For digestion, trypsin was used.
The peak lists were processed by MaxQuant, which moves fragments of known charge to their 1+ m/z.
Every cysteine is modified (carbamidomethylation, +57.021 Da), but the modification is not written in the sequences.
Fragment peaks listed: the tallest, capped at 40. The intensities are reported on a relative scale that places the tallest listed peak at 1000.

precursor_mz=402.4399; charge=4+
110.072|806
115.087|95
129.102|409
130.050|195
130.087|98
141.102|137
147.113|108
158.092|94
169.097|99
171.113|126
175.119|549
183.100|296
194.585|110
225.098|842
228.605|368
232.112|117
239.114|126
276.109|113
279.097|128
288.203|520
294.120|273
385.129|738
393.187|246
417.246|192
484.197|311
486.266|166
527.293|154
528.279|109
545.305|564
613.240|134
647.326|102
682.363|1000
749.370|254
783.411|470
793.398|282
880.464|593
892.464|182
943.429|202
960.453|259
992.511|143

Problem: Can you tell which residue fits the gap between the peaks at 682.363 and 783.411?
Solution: Observed difference: 101.048. Matching residue: threonine (T). Residue mass: 101.048.

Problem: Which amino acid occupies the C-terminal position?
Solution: R (arginine).

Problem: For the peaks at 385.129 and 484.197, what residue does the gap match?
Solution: A gap of 99.068 fits valine (V), residue mass 99.068.

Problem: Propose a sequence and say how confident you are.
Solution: SHCVENPTHQEIR (99%)

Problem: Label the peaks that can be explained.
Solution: 110.072 imm H, 158.092 y1-17, 175.119 y1, 225.098 b2, 239.114 int(TH), 288.203 y2, 385.129 b3, 417.246 y3, 484.197 b4, 527.293 y4-18, 528.279 y4-17, 545.305 y4, 613.240 b5, 682.363 y5, 783.411 y6, 880.464 y7